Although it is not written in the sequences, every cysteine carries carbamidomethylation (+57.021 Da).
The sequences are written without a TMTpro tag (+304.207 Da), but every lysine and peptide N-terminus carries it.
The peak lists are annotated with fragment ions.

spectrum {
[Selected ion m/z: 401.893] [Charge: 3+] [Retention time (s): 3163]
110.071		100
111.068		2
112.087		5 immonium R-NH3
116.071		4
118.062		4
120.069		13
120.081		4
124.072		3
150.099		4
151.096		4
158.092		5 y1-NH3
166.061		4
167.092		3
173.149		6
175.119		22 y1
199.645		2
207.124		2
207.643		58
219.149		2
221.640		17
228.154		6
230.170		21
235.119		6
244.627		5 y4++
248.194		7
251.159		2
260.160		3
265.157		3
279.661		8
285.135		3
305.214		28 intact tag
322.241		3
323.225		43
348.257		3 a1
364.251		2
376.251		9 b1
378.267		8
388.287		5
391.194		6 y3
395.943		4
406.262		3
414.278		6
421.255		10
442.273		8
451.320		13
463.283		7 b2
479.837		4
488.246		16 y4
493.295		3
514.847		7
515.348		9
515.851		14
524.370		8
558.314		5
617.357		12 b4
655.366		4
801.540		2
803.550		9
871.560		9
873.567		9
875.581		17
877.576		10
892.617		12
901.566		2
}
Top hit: ASPGVPSER 0.90
PTMs: only the fixed ones
Calculated mass: 1202.6580 Da
Share of listed intensity explained: 19%
Cleavages seen: 6 of 8
Species: Homo sapiens
Measured neutral mass: 1202.657 Da
Stretches of unproven order: P3-G4, S7-E8

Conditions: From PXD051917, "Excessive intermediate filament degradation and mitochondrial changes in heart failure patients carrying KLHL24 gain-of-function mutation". The sample material stems from Homo sapiens. Protease for the digest: trypsin. MS instrument: Orbitrap Exploris 480 | fragmentation: HCD.